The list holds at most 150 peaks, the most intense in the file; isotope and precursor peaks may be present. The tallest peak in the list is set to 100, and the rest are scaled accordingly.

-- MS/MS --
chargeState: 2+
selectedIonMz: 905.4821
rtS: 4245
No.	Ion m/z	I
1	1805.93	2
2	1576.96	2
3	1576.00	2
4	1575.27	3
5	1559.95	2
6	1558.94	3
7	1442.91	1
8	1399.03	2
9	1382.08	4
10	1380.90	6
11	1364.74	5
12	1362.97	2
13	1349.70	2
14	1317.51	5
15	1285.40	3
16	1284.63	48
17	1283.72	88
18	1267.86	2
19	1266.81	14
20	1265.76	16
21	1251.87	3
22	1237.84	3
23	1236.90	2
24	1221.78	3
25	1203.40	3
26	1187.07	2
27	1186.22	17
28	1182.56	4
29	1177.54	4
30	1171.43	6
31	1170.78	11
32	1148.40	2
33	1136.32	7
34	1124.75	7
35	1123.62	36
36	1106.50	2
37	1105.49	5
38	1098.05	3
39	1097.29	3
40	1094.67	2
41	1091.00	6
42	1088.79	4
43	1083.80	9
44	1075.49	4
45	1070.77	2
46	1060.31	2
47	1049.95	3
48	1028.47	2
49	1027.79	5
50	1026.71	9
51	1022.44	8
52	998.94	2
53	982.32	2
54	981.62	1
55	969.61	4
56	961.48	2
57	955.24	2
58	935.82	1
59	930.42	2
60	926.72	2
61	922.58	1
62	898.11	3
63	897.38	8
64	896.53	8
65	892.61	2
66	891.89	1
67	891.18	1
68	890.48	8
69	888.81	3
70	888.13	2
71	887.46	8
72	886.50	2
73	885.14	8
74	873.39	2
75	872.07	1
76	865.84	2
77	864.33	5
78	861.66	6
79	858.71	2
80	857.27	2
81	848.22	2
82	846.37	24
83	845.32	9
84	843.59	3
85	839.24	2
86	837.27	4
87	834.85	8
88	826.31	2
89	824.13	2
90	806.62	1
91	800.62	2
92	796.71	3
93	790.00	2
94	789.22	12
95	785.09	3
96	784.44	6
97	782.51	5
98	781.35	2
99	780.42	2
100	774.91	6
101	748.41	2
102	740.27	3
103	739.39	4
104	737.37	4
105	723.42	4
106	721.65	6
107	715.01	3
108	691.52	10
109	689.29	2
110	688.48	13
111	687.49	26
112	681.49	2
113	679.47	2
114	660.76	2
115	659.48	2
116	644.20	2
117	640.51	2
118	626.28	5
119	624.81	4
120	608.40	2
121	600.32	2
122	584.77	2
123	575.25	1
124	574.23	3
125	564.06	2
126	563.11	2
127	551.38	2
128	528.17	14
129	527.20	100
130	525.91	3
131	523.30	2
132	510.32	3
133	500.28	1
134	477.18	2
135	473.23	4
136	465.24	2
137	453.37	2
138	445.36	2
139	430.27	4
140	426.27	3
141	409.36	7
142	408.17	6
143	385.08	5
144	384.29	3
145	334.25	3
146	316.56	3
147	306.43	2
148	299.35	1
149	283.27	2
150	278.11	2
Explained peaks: 430.27 -> y4+, 510.32 -> y5-NH3+, 527.20 -> y5+, 528.17 -> y5+ 13C, 687.49 -> b6+, 688.48 -> b6+ 13C, 789.22 -> b15++, 846.37 -> b16++, 896.53 -> parent-H2O++, 1026.71 -> y10+ or b9+, 1083.80 -> b10+, 1123.62 -> y11+, 1124.75 -> y11+ 13C, 1170.78 -> b11+, 1236.90 -> y12+, 1265.76 -> b12-H2O+, 1266.81 -> b12-H2O+ 13C, 1283.72 -> b12+, 1284.63 -> b12+ 13C, 1380.90 -> b13+, 1382.08 -> b13+ 13C
Peptide: PHPELLPELGSLPPVNT [high]
PTMs: none
Formula: C83H132N20O25
Error: -9.7 ppm
Species: Homo sapiens
Neutral mass: 1808.950 Da
Residues the ladder does not order: P1-L5, P7-G10, P14-V15

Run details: The sample was taken from Homo sapiens. The enzyme used for digestion was trypsin. Instrument and fragmentation method: LTQ Orbitrap Velos, CID. Low-resolution MS/MS; allow 0.5 m/z on fragment masses.